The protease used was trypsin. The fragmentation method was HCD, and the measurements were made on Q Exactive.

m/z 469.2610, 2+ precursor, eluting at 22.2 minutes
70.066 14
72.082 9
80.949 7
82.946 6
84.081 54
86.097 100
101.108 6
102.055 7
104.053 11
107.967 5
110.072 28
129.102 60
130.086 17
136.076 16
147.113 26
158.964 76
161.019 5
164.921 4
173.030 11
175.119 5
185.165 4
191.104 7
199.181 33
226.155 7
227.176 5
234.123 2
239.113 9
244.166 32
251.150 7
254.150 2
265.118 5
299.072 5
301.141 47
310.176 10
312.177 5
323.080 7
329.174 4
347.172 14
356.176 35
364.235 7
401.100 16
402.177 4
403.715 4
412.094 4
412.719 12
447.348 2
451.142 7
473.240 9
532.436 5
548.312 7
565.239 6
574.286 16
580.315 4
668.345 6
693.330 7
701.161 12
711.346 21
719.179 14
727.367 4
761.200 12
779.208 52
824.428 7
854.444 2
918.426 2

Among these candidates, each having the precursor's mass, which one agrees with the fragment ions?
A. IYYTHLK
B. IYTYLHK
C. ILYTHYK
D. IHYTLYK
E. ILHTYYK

Candidate E. Matched fragment ions of the b and y series: 3 for A, 3 for B, 7 for C, 5 for D and 10 for E.

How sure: almost certain
Annotated peaks:
  84.081 immonium K-NH3
  86.097 immonium L/I
  101.108 immonium K
  110.072 immonium H
  129.102 y1-H2O
  130.086 y1-NH3
  136.076 immonium Y
  147.113 y1
  199.181 a2
  227.176 b2
  310.176 y2
  347.172 y5-H2O^2
  356.176 y5^2
  364.235 b3
  402.177 int(HTY)
  403.715 y6-H2O^2
  412.719 y6^2
  473.240 y3
  565.239 int(HTYY)
  574.286 y4
  693.330 y5-H2O
  711.346 y5
  824.428 y6